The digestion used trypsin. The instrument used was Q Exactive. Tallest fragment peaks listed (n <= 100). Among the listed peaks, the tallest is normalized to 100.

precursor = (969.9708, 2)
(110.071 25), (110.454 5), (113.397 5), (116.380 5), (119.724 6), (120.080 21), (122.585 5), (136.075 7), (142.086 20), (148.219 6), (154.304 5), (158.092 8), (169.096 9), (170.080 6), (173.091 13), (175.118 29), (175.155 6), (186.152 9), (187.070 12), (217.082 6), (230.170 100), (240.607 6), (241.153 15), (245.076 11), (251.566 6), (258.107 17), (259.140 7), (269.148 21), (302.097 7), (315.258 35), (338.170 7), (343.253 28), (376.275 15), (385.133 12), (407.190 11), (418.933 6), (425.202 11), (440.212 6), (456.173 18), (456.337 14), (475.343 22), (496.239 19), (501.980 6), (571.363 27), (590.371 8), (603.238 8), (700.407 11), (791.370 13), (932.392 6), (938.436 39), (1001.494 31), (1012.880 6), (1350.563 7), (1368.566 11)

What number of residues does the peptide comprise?
It contains 15 residues.

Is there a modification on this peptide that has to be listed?
Yes. Present: a TMT 6/10/11-plex tag on the N-terminus and deamidation on Q4.

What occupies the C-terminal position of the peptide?
Residue: arginine (R).

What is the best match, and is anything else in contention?
1. (+229.16)-ILDQ(+0.98)GEDFPASEMTR (confidence 99%)

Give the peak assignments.
immonium F at 120.08; y1-NH3 at 158.09; y1 at 175.12; whole tag at 230.17; y2-NH3 at 259.14; internal-DQ(+0.98)G at 302.10; a1 at 315.26; b1 at 343.25; b2 at 456.34; b3 at 571.36; b4 at 700.41; y7 at 791.37; y8 at 938.44; b7 at 1001.49; y12-H2O at 1350.56; y12 at 1368.57